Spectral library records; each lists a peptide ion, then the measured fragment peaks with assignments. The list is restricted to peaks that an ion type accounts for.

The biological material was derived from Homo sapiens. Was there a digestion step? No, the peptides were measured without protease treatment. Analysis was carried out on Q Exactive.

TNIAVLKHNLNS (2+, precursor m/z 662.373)
185.13 -- 3 internal IA; 200.14 -- 4 internal NI-CO; 203.07 -- 3 y2-NH3; 216.10 -- 100 b2;
220.09 -- 6 y2; 228.13 -- 7 internal NI; 329.18 -- 35 b3; 382.21 -- 4 b4-H2O;
383.19 -- 4 b4-NH3; 400.22 -- 23 b4; 493.29 -- 4 internal LKHN; 499.29 -- 6 b5;
552.83 -- 4 b10^2+; 567.26 -- 7 y5-NH3; 584.28 -- 26 y5; 601.34 -- 3 b11-NH3^2+;
612.37 -- 3 b6; 695.35 -- 4 y6-NH3; 712.37 -- 20 y6; 808.43 -- 9 y7-NH3;
825.46 -- 37 y7; 859.52 -- 9 b8-H2O; 907.51 -- 6 y8-NH3; 924.53 -- 33 y8;
977.55 -- 3 y9-H2O; 978.54 -- 19 y9-NH3; 991.57 -- 23 b9; 995.56 -- 65 y9;
1076.66 -- 13 a10; 1104.65 -- 7 b10; 1108.65 -- 27 y10
Est. probability: 99%

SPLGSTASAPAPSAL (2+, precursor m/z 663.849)
132.10 -- 13 y1; 157.10 -- 12 a2; 159.08 -- 6 internal AS; 167.08 -- 26 b2-H2O;
169.10 -- 8 internal AP; 185.09 -- 37 b2; 203.14 -- 16 y2; 238.12 -- 32 internal SAP-H2O;
256.13 -- 22 internal SAP; 290.17 -- 6 y3; 298.18 -- 6 b3; 355.20 -- 7 b4;
369.21 -- 9 y4-H2O; 387.22 -- 100 y4; 424.22 -- 7 b5-H2O; 442.23 -- 12 b5;
525.27 -- 6 b6-H2O; 527.28 -- 5 internal PLGSTA; 555.31 -- 15 y6; 596.31 -- 9 b7-H2O;
614.31 -- 10 b7; 683.33 -- 5 b8-H2O; 701.35 -- 17 b8; 754.38 -- 44 b9-H2O;
772.38 -- 58 b9; 922.46 -- 31 b11-H2O; 940.47 -- 76 b11; 1106.54 -- 7 b13-H2O
Est. probability: 99%

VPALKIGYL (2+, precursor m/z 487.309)
132.10 -- 8 y1; 136.08 -- 1 imm(Y); 141.10 -- 5 internal PA-CO; 169.10 -- 6 internal PA;
169.13 -- 5 a2; 197.13 -- 4 b2; 242.19 -- 1 internal LK; 282.18 -- 3 internal PAL;
295.17 -- 1 y2; 313.22 -- 1 internal ALK; 410.28 -- 3 internal PALK; 426.31 -- 4 internal ALKI;
462.27 -- 2 internal KIGY; 465.27 -- 1 y4; 523.36 -- 4 internal PALKI; 580.38 -- 2 internal PALKIG;
593.37 -- 7 y5; 706.45 -- 21 y6; 777.49 -- 28 y7; 874.54 -- 100 y8;
973.60 -- 1 parent
Est. probability: 99%